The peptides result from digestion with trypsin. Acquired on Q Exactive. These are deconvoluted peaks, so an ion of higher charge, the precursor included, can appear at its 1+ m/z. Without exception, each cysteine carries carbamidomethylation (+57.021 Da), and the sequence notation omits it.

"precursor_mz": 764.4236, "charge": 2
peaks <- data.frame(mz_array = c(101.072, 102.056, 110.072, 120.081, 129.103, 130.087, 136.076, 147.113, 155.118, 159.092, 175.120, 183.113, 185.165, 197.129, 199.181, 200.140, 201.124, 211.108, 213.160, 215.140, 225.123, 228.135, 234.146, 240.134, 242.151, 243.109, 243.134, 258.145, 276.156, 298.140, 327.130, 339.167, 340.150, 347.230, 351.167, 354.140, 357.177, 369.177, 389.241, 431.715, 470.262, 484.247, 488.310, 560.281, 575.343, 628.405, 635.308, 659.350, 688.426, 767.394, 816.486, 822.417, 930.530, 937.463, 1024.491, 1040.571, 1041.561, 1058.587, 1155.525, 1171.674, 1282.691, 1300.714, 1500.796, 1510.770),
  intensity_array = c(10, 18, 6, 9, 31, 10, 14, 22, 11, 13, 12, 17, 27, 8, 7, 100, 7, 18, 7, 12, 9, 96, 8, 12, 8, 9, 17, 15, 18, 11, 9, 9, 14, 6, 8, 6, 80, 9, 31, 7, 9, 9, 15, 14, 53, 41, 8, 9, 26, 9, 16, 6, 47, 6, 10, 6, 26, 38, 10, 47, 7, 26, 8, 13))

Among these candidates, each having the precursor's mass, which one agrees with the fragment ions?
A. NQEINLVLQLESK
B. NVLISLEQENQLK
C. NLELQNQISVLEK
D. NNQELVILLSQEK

It is C, NLELQNQISVLEK. b and y ions with a match: 4 for A, 1 for B, 14 for C and 3 for D.

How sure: 0.99
Labelled peaks: 200.140 is a2; 228.135 is b2; 357.177 is b3; 575.343 is y5; 1171.674 is y10; 930.530 is y8; 1058.587 is y9; 129.103 is y1-18; 389.241 is y3; 185.165 is int(VL-28); 1300.714 is y11; 688.426 is y6; 1041.561 is y9-17; 147.113 is y1; 211.108 is b2-17; 102.056 is imm(E); 276.156 is y2; 183.113 is int(IS-18); 243.134 is int(LE); 816.486 is y7; 488.310 is y4; 258.145 is y2-18; 340.150 is b3-17; 215.140 is int(LE-28); 130.087 is y1-17; 101.072 is imm(Q); 225.123 is int(LE-18); 470.262 is b4; 243.109 is int(QN); 339.167 is b3-18; 242.151 is int(LQ); 213.160 is int(VL); 201.124 is int(IS); 1040.571 is y9-18; 822.417 is b7-18